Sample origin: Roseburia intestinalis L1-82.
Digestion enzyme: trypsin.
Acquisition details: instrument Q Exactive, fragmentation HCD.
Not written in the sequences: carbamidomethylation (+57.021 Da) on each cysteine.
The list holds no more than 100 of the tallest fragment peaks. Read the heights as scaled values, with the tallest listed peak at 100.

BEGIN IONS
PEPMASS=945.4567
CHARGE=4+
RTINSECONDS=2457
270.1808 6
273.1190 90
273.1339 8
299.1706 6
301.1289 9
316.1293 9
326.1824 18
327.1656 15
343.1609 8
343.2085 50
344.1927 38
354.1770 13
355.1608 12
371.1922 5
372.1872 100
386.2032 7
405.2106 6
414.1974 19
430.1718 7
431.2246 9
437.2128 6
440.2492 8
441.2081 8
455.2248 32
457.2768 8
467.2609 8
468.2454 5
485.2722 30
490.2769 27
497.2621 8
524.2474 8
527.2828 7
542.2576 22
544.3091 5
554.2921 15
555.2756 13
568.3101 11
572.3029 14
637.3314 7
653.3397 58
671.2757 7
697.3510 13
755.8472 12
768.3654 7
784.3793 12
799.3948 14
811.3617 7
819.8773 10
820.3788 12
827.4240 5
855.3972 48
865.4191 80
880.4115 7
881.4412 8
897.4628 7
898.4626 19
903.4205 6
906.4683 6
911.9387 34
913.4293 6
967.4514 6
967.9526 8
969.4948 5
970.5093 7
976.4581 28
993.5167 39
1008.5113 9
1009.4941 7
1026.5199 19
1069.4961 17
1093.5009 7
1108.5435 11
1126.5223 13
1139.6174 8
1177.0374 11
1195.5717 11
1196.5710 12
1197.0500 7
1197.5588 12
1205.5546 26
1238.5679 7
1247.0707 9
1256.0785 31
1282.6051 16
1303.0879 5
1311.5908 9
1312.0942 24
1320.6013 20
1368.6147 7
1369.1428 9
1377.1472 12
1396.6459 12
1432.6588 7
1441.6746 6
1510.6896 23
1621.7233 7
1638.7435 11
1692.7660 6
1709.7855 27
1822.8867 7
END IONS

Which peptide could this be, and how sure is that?
NTGVISPTGAQLETGTNWEIAQNNSSDKPDYFPAR (prob. 0.99)

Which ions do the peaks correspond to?
mz,ion
343.2085,y3
490.2769,y4
653.3397,y5
768.3654,y6
865.4191,y7
993.5167,y8
497.2621,y8^2
1108.5435,y9
1195.5717,y10
1282.6051,y11
1396.6459,y12
1510.6896,y13
755.8472,y13^2
1638.7435,y14
819.8773,y14^2
1709.7855,y15
855.3972,y15^2
911.9387,y16^2
976.4581,y17^2
1069.4961,y18^2
1126.5223,y19^2
1177.0374,y20^2
1205.5546,y21^2
1256.0785,y22^2
1320.6013,y23^2
1377.1472,y24^2
273.1190,b3
372.1872,b4
485.2722,b5
572.3029,b6
827.4240,b9
898.4626,b10
1026.5199,b11
326.1824,y3-17
1621.7233,y14-17
811.3617,y14-17^2
1692.7660,y15-17
903.4205,y16-17^2
967.4514,y17-18^2
967.9526,y17-17^2
1197.0500,y21-17^2
1247.0707,y22-18^2
1311.5908,y23-18^2
1312.0942,y23-17^2
1432.6588,y25-17^2
354.1770,b4-18
355.1608,b4-17
467.2609,b5-18
468.2454,b5-17
554.2921,b6-18
555.2756,b6-17
881.4412,b10-17
1008.5113,b11-18
1009.4941,b11-17
344.1927,a4
457.2768,a5
544.3091,a6
270.1808,internal GVI
273.1339,internal NW-28
301.1289,internal NW
316.1293,internal WE
327.1656,internal PTGA
343.1609,internal SPTG
371.1922,internal QLE
430.1718,internal NWE
455.2248,internal PTGAQ
568.3101,internal PTGAQL
820.3788,y14^2+i
1196.5710,y10+i
1197.5588,y21-17^2+i

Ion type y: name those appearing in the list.
y3, y4, y5, y6, y7, y8, y9, y10, y11, y12, y13, y14, y15, y16, y17, y18, y19, y20, y21, y22, y23 and y24.

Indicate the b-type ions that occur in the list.
b3, b4, b5, b6, b9, b10 and b11.

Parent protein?
Major capsid protein (RIL182_02242, C7GC03), residues 305 to 339.